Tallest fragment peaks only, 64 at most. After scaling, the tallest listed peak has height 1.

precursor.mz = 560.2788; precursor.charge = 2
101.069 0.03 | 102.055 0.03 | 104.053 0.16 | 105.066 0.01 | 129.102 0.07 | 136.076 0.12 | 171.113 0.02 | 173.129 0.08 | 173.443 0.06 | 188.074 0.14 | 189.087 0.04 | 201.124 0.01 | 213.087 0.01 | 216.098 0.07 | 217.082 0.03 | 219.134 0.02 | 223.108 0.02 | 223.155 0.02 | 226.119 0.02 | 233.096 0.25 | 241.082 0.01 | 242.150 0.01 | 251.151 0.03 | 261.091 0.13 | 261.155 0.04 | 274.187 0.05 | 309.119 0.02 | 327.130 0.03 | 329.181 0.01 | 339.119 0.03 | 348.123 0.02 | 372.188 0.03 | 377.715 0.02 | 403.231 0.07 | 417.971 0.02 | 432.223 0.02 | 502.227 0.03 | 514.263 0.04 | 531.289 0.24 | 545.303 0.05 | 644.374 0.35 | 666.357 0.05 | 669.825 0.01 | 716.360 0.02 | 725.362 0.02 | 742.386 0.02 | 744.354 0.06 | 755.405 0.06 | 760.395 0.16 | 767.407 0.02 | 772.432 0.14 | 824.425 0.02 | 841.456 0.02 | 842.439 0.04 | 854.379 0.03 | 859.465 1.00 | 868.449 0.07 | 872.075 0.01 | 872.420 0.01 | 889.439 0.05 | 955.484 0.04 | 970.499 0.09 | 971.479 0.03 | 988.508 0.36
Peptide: MESQLQERV, 0.99
PTMs: none; Chemical formula: C45H78N14O17S; Share of listed intensity explained: 69%; Bonds covered: 7 of 8; Protein match: E3 ubiquitin-protein ligase BRE1A (RNF20, Q5VTR2); Species: Homo sapiens; Precursor neutral mass: 1118.543 Da
Peak labels:
  274.187 y2
  403.231 y3
  531.289 y4
  644.374 y5
  772.432 y6
  859.465 y7
  988.508 y8
  261.091 b2
  348.123 b3
  514.263 y4-NH3
  755.405 y6-NH3
  377.715 y6-H2O++
  841.456 y7-H2O
  842.439 y7-NH3
  970.499 y8-H2O
  971.479 y8-NH3
  233.096 a2
  189.087 int ES-CO
  216.098 int SQ
  217.082 int ES
  242.150 int QL
  329.181 int SQL
  101.069 imm Q
  102.055 imm E
  104.053 imm M

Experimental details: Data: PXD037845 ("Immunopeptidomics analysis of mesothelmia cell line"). Organism of origin: Homo sapiens. Prep note: protease digestion skipped. For these measurements the instrument was Orbitrap Fusion.